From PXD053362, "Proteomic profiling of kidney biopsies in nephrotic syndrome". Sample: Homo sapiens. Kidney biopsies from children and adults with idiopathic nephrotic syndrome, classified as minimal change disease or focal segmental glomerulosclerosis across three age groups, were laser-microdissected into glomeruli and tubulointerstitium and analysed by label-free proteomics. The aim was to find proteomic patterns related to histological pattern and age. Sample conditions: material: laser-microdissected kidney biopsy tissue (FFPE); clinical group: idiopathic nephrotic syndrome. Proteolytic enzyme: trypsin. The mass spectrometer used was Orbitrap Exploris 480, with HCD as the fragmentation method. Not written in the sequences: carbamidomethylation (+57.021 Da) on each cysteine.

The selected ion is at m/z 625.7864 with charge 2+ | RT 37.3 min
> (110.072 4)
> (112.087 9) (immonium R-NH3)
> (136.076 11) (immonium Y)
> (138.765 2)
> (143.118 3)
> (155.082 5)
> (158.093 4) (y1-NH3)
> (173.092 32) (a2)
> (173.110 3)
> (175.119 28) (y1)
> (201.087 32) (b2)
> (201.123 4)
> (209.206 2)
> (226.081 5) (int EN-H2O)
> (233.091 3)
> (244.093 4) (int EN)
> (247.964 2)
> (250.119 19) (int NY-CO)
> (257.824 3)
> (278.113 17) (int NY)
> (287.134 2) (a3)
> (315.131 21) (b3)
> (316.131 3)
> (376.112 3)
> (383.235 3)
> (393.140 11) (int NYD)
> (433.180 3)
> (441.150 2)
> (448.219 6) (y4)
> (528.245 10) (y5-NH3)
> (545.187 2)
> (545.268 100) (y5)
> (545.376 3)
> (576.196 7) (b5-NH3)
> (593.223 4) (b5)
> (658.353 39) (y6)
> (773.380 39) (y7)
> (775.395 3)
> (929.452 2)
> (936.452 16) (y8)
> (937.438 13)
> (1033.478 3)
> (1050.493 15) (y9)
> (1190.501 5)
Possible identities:
  AENYDIPSADR (confidence 0.99)
Mods: none
Chemical formula: C52H79N15O21
Calculated mass: 1249.5575 Da
Error: +0.6 ppm
Intensity explained: 85%
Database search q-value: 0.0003
From protein: Ubiquitin-like modifier-activating enzyme 1 (UBA1, P22314)
Protein positions: 870-880
Organism: Homo sapiens
Measured neutral mass: 1249.558 Da
Order not fixed by the main ion series: A1-E2, S8-D10